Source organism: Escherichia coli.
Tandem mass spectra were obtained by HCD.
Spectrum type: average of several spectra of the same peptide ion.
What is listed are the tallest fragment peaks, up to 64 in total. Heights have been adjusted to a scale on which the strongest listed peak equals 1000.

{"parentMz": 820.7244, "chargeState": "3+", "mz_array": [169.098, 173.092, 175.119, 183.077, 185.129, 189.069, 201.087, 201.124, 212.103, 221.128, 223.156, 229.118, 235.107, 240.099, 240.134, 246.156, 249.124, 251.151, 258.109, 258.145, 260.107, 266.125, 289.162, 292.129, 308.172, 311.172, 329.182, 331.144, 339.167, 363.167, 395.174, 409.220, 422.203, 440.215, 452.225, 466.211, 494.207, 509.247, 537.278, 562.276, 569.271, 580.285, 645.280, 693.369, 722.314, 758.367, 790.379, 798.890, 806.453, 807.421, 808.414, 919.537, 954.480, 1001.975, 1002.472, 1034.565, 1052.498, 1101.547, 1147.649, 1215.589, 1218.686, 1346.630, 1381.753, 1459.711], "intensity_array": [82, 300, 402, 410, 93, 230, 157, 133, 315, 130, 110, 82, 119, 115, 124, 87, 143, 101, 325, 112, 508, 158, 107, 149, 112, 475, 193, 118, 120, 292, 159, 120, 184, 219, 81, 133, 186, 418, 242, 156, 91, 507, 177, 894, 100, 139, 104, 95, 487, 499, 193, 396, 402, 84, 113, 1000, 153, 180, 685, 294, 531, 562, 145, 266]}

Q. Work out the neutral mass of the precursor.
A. Computed: 2459.151 Da. Method: (m/z − 1.00728) × 3.

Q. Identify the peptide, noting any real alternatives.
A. EAGVTFMAGHIMNFFNGVQYAR
P(correct): 99%

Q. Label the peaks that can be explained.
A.
173.092 a(2)
175.119 y(1)
183.077 b(2)-H2O
201.087 b(2)
240.099 b(3)-H2O
240.134 GVT-H2O internal
246.156 y(2)
258.109 b(3)
258.145 GVT internal
260.107 MAG internal
266.125 AGH internal
308.172 GHI internal
329.182 AGVT internal
339.167 b(4)-H2O
363.167 QYA internal
409.220 y(3)
440.215 b(5)-H2O
466.211 FFNG internal
537.278 y(4)
693.369 y(6)
790.379 y(7)-NH3
798.890 y(13)²⁺
954.480 y(8)
1001.975 y(17)²⁺
1002.472 y(17)²⁺+i
1052.498 y(18)²⁺
1101.547 y(9)
1215.589 y(10)
1346.630 y(11)
1459.711 y(12)